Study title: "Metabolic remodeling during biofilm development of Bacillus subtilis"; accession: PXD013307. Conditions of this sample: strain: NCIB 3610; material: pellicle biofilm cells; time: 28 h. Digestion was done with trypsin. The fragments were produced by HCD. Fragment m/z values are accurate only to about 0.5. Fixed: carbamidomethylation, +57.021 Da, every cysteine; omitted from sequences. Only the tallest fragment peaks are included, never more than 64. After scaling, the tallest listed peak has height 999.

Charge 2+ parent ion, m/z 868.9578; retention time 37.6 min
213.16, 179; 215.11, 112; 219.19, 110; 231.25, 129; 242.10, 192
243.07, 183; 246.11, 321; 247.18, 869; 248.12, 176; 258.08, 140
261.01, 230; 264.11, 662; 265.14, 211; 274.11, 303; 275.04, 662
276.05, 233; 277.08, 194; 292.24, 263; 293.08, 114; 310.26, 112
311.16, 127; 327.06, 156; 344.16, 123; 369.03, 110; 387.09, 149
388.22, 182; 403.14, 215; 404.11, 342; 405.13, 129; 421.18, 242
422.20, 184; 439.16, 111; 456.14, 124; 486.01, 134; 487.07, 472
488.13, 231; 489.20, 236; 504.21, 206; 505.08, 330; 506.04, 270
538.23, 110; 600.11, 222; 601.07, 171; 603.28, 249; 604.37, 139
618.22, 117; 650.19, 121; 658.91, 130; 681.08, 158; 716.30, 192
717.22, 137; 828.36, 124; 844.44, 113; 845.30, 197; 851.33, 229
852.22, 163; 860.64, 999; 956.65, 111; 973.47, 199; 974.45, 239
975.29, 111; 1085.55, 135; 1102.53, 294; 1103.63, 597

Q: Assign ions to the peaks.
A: y2 +KK (275.04) | y3 +L (388.22) | y4 +T (489.20) | y5 +N (603.28) | y6 +L (716.30) | y7 +Q (844.44) | y8 +E (973.47) | y8^2 (487.07) | y9 +E (1102.53) | y11^2 +TL (658.91) | b2 +QY (292.24) | b3 +E (421.18) | y2-17 (258.08) | y9-17 (1085.55) | b2-18 (274.11) | b3-18 (403.14) | b3-17 (404.11) | b4-18 (504.21) | b4-17 (505.08) | b5-17 (618.22) | a2 (264.11) | b3-17 iso1 (405.13)

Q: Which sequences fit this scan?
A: QYETLEEQLNTLKK (confidence 99%)

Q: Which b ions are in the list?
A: b2 and b3.